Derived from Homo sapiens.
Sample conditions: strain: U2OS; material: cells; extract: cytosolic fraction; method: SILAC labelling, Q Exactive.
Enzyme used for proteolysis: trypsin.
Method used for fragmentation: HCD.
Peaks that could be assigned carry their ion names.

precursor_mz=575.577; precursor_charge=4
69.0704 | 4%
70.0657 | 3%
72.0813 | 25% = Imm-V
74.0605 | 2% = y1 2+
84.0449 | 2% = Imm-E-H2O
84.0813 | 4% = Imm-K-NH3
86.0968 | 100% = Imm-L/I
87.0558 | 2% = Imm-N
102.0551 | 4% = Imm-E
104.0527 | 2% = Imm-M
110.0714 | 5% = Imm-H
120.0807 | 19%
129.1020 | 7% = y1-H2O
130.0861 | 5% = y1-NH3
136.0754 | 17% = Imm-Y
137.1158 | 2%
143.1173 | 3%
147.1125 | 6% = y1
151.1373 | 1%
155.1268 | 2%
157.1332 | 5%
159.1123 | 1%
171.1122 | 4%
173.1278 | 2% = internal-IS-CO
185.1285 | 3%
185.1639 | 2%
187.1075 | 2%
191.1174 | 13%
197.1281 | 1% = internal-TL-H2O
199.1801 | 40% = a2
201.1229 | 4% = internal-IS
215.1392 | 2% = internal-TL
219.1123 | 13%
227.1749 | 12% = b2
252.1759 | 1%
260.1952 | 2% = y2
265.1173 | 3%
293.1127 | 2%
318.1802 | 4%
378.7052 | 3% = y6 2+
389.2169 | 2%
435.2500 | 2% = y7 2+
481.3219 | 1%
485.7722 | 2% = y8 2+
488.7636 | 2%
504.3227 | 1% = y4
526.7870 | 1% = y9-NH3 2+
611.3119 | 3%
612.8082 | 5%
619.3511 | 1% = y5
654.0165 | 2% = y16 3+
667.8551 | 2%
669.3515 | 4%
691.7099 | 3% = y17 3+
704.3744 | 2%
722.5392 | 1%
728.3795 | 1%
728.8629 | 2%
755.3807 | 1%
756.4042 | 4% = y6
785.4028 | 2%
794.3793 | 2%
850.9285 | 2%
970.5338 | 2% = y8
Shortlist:
#1 LIISELRNQYVTLHDMILK - high
Mods: none
Chemical formula: C104H175N27O29S
Calculated mass: 2298.2770 Da
Matched intensity: 68%
Bonds covered: 9 of 18
Organism: Homo sapiens
Precursor neutral mass: 2298.279 Da
Order not fixed by the main ion series: S4-V11, M16-I17